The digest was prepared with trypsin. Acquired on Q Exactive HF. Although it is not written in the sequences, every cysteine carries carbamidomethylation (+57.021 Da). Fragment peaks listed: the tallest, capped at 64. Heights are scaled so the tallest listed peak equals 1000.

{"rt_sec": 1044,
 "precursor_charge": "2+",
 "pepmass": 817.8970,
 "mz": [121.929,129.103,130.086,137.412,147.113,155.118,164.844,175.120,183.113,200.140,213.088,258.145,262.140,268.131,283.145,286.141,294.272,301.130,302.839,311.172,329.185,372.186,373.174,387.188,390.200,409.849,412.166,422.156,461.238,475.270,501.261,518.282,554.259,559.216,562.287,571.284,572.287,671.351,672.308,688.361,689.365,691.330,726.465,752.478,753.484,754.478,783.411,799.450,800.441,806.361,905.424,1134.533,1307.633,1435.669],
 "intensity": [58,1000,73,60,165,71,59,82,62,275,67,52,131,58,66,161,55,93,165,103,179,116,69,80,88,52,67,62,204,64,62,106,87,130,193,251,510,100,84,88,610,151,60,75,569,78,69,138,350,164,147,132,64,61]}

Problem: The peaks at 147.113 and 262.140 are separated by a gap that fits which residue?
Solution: The separation is 115.027, consistent with aspartate (D) at residue mass 115.027.

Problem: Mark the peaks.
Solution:
147.113 y(1) +K
262.140 y(2) +D
390.200 y(3) +Q
461.238 y(4) +A
562.287 y(5) +T
691.330 y(6) +E
806.361 y(7) +N[Deamidated]
905.424 y(8) +V
1134.533 y(10) +TQ
1435.669 y(13) +ETA
200.140 b(2) +AK
329.185 b(3) +E
129.103 y(1)-H2O
130.086 y(1)-NH3
372.186 y(3)-H2O
373.174 y(3)-NH3
183.113 b(2)-NH3
311.172 b(3)-H2O

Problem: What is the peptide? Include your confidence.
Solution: AKETATQVN[Deamidated]ETAQDK (99%)

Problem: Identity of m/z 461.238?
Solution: You are looking at y(4) at m/z 461.238, which corresponds to the last 4 residues (AQDK), charge 1+.

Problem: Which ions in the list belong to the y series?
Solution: y1, y2, y3, y4, y5, y6, y7, y8, y10 and y13.